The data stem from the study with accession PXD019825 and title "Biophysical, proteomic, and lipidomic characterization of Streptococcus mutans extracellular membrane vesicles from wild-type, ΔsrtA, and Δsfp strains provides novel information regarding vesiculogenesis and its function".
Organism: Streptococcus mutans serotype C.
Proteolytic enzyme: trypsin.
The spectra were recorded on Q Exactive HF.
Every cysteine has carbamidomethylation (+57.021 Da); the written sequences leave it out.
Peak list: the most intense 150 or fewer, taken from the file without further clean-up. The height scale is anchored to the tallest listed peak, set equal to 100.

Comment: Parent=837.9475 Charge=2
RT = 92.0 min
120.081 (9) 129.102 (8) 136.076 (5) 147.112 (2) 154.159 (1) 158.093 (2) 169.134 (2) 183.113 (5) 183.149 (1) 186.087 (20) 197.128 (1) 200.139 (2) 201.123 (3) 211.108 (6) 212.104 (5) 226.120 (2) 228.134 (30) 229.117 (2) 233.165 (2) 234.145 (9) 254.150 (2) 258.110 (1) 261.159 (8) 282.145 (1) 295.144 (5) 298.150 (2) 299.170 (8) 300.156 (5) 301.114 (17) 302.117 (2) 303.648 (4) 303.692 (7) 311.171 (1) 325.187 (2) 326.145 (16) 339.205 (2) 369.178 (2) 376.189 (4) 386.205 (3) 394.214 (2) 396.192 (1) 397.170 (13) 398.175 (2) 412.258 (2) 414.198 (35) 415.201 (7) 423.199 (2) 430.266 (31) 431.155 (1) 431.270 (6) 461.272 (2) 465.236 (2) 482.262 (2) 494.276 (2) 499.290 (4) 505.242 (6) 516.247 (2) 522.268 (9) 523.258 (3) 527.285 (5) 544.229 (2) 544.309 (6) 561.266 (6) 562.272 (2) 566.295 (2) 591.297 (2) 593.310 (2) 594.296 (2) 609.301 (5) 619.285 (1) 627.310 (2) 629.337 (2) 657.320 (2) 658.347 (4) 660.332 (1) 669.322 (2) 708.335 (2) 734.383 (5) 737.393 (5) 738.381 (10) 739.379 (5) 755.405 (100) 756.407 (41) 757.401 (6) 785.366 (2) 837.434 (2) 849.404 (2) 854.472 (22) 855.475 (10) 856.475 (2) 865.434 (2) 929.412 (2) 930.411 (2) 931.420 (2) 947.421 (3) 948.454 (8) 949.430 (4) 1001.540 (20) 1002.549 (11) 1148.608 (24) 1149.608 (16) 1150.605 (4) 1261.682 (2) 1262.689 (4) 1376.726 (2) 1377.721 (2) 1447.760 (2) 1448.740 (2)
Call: INADIFFVPNNPVSK
Confidence in the match: near certain
Monoisotopic mass: 1673.8777 Da
Backbone bonds with an ion: 12 of 14
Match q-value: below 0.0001
Protein: PDZ domain-containing protein (IGS65_005330, A0AAX1K0X9)
Organism: Streptococcus mutans
Order not fixed by the main ion series: I1-N2, P12-V13
Peaks accounted for: [(120.081, "imm(F)"), (129.102, "y1-H2O"), (147.112, "y1"), (158.093, "int(NA-CO)"), (169.134, "int(VP-CO)"), (186.087, "int(NA)"), (197.128, "int(VP)"), (200.139, "a2"), (201.123, "int(DI-CO)"), (211.108, "b2-NH3"), (212.104, "int(PN)"), (228.134, "b2"), (229.117, "int(DI)"), (233.165, "int(IF-CO)"), (234.145, "y2"), (261.159, "int(IF)"), (282.145, "b3-NH3"), (295.144, "int(FF)"), (299.170, "b3"), (300.156, "int(ADI)"), (301.114, "int(NAD)"), (302.117, "int(NAD) iso1"), (311.171, "int(VPN)"), (326.145, "int(PNN)"), (376.189, "int(DIF)"), (386.205, "a4"), (394.214, "int(FFV)"), (396.192, "b4-H2O"), (397.170, "b4-NH3"), (398.175, "b4-NH3 iso1"), (412.258, "y4-H2O"), (414.198, "b4"), (415.201, "b4 iso1"), (423.199, "int(PNNP)"), (430.266, "y4"), (431.270, "y4 iso1"), (499.290, "a5"), (522.268, "int(PNNPV)"), (523.258, "int(DIFF)"), (527.285, "b5"), (544.309, "y5"), (566.295, "y10-NH3++"), (609.301, "int(PNNPVS)"), (657.320, "b6-NH3"), (658.347, "y6"), (737.393, "y7-H2O"), (738.381, "y7-NH3"), (739.379, "y7-NH3 iso1"), (755.405, "y7"), (756.407, "y7 iso1"), (854.472, "y8"), (855.475, "y8 iso1"), (856.475, "y8 iso2"), (1001.540, "y9"), (1002.549, "y9 iso1"), (1148.608, "y10"), (1149.608, "y10 iso1"), (1150.605, "y10 iso2"), (1261.682, "y11"), (1376.726, "y12"), (1377.721, "y12 iso1"), (1447.760, "y13")]